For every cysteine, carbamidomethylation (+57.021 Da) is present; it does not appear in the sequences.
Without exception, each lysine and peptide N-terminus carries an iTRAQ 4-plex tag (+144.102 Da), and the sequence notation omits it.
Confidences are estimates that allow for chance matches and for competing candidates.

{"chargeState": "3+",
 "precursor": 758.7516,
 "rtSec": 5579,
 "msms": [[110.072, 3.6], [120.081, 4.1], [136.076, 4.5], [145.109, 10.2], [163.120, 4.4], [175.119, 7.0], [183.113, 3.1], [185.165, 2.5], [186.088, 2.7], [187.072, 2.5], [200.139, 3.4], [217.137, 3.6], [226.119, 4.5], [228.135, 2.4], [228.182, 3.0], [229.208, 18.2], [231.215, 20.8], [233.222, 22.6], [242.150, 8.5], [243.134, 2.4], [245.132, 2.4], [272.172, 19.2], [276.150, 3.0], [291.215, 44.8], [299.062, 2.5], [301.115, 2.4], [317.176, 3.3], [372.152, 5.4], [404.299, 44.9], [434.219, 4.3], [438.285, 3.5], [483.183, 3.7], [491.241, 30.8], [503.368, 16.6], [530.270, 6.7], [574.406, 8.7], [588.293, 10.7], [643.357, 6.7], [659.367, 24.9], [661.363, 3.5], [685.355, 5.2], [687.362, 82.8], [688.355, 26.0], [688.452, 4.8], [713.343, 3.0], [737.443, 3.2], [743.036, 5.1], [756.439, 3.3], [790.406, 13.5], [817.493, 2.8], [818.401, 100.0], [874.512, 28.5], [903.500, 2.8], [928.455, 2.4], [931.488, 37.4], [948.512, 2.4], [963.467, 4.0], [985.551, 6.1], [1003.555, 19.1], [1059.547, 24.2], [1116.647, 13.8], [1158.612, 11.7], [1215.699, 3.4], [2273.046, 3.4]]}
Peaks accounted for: 291.215 -> y1 +K, 404.299 -> y2 +L, 503.368 -> y3 +V, 574.406 -> y4 +A, 688.452 -> y5 +N, 817.493 -> y6 +E, 874.512 -> y7 +G, 1003.555 -> y8 +E, 1116.647 -> y9 +L, 1215.699 -> y10 +V, 276.150 -> b1 +M, 434.219 -> b3 +TG, 491.241 -> b4 +G, 588.293 -> b5 +P, 687.362 -> b6 +V, 818.401 -> b7 +M, 931.488 -> b8 +I, 1059.547 -> b9 +Q, 1158.612 -> b10 +V, 985.551 -> y8-H2O, 659.367 -> a6, 790.406 -> a7, 186.088 -> NA internal, 187.072 -> EG internal, 200.139 -> QV-CO internal, 217.137 -> MI-CO internal, 228.135 -> QV internal, 242.150 -> IQ internal, 243.134 -> LE internal, 245.132 -> MI internal, 301.115 -> GEN internal, 372.152 -> GENA internal, 145.109 -> whole tag
Best hit: MTGGPVMIQVLEGENAVLK
Confidence: very strong, 99%
Runners-up: none found
Elemental formula: C94[13C]6H172N24[15N]2O29S2
Calculated mass: 2273.2367 Da
Intensity explained: 74%
Bonds covered: 17 of 18
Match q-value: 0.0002
Neutral mass: 2273.233 Da

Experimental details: The sample derives from Neisseria gonorrhoeae. The digestion used trypsin. Instrument: Q Exactive.